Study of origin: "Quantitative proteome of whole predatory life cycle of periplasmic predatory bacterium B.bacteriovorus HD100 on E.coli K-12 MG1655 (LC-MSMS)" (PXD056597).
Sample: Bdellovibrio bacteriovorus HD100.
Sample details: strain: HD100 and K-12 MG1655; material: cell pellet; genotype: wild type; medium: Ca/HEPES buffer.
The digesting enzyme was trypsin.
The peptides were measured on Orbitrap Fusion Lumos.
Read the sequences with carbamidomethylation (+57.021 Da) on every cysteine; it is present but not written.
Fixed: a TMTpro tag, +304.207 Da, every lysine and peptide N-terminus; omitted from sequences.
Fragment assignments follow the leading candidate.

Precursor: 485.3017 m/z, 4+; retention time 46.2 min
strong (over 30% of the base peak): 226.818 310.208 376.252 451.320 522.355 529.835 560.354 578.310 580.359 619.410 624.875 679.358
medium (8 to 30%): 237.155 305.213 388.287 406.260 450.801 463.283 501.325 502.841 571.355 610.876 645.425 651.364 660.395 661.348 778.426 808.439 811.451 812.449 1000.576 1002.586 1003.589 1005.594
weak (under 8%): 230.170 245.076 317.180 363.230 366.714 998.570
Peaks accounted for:
  305.21 intact tag
  310.21 y3(2+)
  376.25 b1
  451.32 y1
  502.84 b4(2+)
  522.36 y2
  560.35 b5(2+)
  619.41 y3
  624.88 b6(2+)
  660.40 b7(2+)
Proposed sequence: APVKDEAPAK, 99%
Modified residues: only the fixed ones | Elemental formula: C69[13C]21H151N15[15N]6O24 | Mass error: +0.5 ppm | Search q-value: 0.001 | Protein's organism: Bdellovibrio bacteriovorus | Precursor neutral mass: 1937.178 Da | Stretches of unproven order: P2-K4
Further peaks fit a co-eluting peptide: TGDTVTGTVRPPK (4+, m/z 485.04): b2 463.28, b3 578.31, y3 645.43, b4 679.36, b5 778.43